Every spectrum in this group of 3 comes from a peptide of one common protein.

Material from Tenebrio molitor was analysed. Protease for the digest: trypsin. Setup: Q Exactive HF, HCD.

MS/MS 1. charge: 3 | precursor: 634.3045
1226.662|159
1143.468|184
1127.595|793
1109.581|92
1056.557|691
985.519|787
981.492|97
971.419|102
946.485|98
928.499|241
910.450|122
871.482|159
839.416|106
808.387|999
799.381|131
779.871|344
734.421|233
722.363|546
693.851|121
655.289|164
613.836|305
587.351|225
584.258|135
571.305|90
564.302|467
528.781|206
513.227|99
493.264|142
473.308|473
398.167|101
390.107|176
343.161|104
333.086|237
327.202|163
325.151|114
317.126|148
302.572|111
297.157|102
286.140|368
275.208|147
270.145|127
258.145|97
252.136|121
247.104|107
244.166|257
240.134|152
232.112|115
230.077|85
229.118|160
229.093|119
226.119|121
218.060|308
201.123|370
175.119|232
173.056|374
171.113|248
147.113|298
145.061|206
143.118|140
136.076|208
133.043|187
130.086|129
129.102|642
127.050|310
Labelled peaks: y1 +K = 147.113, y2 +K = 275.208, y4 +PT = 473.308, y5 +N = 587.351, y6 +F = 734.421, y7 +H = 871.482, y8 +G = 928.499, y9 +G = 985.519, y9^2 = 493.264, y10 +A = 1056.557, y10^2 = 528.781, y11 +A = 1127.595, y11^2 = 564.302, y12 +V = 1226.662, y12^2 = 613.836, y13^2 +C[+57.0215] = 693.851, y14^2 +G = 722.363, y15^2 +D = 779.871, y16^2 +G = 808.387, b2 +GD = 173.056, b3 +L = 286.140, b4 +G = 343.161, y1-H2O = 129.102, y1-NH3 = 130.086, y11-H2O = 1109.581, y16-H2O^2 = 799.381, b4-H2O = 325.151, a2 = 145.061, a3 = 258.145, int LG-CO = 143.118, int LG = 171.113, int DL-CO = 201.123, int GC[+57.0215] = 218.060, int DL = 229.118, int GDG = 230.077, int GC[+57.0215]V = 317.126, int PTK = 327.202, int DGC[+57.0215] = 333.086, int GDGC[+57.0215] = 390.107, imm C(cam) = 133.043
Peptide candidates:
- GDLGDGC[+57.0215]VAAGGHFNPTKK (confidence 99%)

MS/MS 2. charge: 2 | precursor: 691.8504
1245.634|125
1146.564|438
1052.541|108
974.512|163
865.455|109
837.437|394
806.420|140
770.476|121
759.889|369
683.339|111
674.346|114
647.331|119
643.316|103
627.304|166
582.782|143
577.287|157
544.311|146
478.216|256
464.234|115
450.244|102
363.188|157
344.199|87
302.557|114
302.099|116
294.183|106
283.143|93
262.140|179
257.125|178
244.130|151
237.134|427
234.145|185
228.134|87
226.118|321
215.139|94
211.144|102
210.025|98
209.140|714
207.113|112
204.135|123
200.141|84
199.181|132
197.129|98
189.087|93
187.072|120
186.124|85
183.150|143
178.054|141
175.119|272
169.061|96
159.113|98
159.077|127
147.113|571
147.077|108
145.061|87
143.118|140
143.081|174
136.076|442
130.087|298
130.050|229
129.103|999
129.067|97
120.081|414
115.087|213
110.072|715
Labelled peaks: y1 +K = 147.113, y2 +D = 262.140, y4 +SE = 478.216, y5 +V = 577.287, y9 = 974.512, y11 +GD = 1146.564, y12 +V = 1245.634, b2 +HV = 237.134, b8 = 806.420, y1-H2O = 129.103, y1-NH3 = 130.087, y2-H2O = 244.130, a2 = 209.140, p-NH3^2 = 683.339, imm H = 110.072
Peptide candidates:
- HVGDLGNIVSEDK (confidence 99%)

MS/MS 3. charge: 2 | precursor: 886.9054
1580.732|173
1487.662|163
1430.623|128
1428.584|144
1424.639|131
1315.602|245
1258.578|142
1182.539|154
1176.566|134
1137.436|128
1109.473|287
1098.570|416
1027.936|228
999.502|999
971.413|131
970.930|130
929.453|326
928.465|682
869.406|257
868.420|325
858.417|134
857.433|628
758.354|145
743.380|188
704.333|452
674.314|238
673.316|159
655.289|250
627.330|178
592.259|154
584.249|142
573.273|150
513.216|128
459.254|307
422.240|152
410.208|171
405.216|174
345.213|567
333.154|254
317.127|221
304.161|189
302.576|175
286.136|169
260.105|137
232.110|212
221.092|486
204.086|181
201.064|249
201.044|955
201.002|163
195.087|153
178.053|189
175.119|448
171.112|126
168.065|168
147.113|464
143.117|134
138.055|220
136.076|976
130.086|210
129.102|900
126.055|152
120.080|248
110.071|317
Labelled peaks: y1 +K = 147.113, y3 +PT = 345.213, y4 +N = 459.254, y6 +HF = 743.380, y8 +GG = 857.433, y9 +A = 928.465, y10 +A = 999.502, y11 +V = 1098.570, y12 +C[+57.0215] = 1258.578, y13 +G = 1315.602, y14 +D = 1430.623, y15 +G = 1487.662, b3 +GDL = 286.136, b13^2 = 584.249, b15 +FN = 1428.584, y1-H2O = 129.102, y1-NH3 = 130.086, int GC[+57.0215]V = 317.127, imm H = 110.071, imm F = 120.080
Peptide candidates:
- GDLGDGC[+57.0215]VAAGGHFNPTK (confidence 99%)

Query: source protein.
superoxide dismutase (GEV33_011676, A0A8J6L7V8).

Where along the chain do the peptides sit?
GDLGDGCVAAGGHFNPTK (65-82), GDLGDGCVAAGGHFNPTKK (65-83), HVGDLGNIVSEDK (94-106).

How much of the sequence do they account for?
In residues: 32 of 486, or 7%.